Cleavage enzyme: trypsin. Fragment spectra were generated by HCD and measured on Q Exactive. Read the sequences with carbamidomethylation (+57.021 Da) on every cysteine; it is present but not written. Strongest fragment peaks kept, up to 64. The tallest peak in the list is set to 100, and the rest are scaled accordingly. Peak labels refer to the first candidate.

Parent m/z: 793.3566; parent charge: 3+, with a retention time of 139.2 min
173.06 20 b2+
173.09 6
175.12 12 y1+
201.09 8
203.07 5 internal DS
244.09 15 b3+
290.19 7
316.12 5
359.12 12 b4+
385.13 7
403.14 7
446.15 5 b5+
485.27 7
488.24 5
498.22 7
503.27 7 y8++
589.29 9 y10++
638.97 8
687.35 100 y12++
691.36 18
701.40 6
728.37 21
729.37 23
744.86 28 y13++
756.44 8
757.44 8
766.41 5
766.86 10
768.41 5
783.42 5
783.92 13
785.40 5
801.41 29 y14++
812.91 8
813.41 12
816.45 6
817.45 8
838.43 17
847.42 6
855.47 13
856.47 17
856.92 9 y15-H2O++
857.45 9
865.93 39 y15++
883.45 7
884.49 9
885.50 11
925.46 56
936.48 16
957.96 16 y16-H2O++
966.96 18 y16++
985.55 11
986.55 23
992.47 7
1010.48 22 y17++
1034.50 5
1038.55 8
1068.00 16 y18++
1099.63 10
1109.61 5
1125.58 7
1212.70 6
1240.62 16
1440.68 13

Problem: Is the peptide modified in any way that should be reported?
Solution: Yes. The peptide carries the following: oxidation on W6.

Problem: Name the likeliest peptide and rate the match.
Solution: DGADSW(+15.99)EIDPVGDRQPSNFTR
How sure: 90%
Runners-up: none

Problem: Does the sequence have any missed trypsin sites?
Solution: 1 left uncut: after R14.

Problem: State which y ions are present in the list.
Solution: y1, y8, y10, y12, y13, y14, y15, y16, y17 and y18.

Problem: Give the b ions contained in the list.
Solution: b2, b3, b4 and b5.

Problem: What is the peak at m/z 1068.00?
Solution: mz=1068.00; ion=y18++; description=the last 18 residues (DSWEIDPVGDRQPSNFTR), charge 2+